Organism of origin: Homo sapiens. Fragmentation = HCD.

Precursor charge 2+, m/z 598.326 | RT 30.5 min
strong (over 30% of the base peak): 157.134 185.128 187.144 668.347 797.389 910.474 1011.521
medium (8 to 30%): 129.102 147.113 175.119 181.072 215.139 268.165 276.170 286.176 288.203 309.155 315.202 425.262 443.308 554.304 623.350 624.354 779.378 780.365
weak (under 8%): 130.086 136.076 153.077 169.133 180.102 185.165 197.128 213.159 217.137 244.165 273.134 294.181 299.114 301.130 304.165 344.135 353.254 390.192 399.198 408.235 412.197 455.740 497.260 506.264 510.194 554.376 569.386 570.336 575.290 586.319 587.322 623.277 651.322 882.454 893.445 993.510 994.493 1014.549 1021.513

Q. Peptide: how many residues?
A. A total of 10 residues.

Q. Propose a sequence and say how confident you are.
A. ALTIENEHIR
Match confidence: confident

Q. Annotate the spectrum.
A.
797.389: y6
1011.521: y8
157.134: a2
668.347: y5
187.144: internal LT-CO
910.474: y7
185.128: b2
175.119: y1
286.176: b3
268.165: b3-H2O
425.262: y3
215.139: internal LT
554.304: y4
779.378: y6-H2O
288.203: y2
780.365: y6-NH3
506.264: y8++
455.740: y7++
994.493: y8-NH3
651.322: y5-NH3
390.192: y6-H2O++
399.198: y6++
993.510: y8-H2O
197.128: internal LT-H2O
510.194: internal ENEH
497.260: y8-H2O++
893.445: y7-NH3
408.235: y3-NH3

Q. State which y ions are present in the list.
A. y1, y2, y3, y4, y5, y6, y7 and y8.

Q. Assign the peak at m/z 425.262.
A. Ion: y3. m/z: 425.262. Corresponds to the last 3 residues (HIR), charge 1+.

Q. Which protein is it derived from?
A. Lysosomal alpha-mannosidase (MAN2B1, O00754), residues 604 to 613.